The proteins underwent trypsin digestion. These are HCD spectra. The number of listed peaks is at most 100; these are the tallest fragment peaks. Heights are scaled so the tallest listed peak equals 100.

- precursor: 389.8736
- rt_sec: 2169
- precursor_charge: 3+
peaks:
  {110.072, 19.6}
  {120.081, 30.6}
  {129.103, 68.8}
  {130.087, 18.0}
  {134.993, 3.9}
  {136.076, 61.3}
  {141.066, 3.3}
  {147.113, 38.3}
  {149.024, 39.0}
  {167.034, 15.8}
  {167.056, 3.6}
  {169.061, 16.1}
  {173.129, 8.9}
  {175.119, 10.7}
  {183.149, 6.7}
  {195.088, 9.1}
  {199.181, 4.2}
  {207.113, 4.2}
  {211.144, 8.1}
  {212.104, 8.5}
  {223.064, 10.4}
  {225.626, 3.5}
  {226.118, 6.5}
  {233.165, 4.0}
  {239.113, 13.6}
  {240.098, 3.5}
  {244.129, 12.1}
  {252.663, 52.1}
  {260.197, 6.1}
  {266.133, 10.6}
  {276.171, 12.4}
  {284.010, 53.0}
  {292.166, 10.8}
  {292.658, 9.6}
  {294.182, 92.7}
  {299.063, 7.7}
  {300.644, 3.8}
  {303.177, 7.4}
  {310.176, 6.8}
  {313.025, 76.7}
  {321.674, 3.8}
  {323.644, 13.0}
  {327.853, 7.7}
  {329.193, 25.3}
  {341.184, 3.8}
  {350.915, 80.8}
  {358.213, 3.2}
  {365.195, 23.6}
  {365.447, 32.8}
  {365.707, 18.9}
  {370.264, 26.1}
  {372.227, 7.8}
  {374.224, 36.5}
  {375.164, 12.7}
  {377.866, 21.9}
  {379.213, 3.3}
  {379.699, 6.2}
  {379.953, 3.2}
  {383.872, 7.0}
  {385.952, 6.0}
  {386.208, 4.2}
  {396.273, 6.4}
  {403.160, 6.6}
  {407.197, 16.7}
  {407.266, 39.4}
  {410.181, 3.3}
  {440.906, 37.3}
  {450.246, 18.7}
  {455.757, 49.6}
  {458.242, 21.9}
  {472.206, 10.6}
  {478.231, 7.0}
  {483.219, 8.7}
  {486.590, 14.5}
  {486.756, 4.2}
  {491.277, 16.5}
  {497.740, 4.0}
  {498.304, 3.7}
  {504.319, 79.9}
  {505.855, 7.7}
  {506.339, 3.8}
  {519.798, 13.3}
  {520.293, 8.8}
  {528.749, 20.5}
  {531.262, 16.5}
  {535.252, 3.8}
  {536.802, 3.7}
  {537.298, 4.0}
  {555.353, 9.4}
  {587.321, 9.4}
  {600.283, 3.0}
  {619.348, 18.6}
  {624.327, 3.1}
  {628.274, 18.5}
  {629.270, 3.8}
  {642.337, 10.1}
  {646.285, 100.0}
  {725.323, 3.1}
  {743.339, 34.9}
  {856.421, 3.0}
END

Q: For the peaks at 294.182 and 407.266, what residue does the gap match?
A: The distance between the peaks is 113.084, which fits the residue mass of leucine or isoleucine (L/I), 113.084.

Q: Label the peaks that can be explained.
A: y1 (147.11); y2 (294.18); y3 (407.27); y4 (504.32); y4++ (252.66); y5 (619.35); y5++ (310.18); y6++ (374.22); y7++ (455.76); y8++ (491.28); y8+++ (327.85); y1-H2O (129.10); y1-NH3 (130.09); y2-H2O (276.17); b2-H2O (169.06); b3-H2O (240.10); b4-H2O (403.16); b5-H2O (531.26); b5-H2O++ (266.13); b6-H2O (646.29); b6-H2O++ (323.64); b7-H2O (743.34); b8-H2O (856.42); parent-H2O+++ (383.87); PL-CO internal (183.15); PL internal (211.14); KD internal (244.13); YK internal (292.17); KDP internal (341.18); PLF internal (358.21); YKD internal (407.20); AYKD internal (478.23); imm F (120.08); imm Y (136.08)

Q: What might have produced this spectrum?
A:
- EGAYKDPLFK (99%)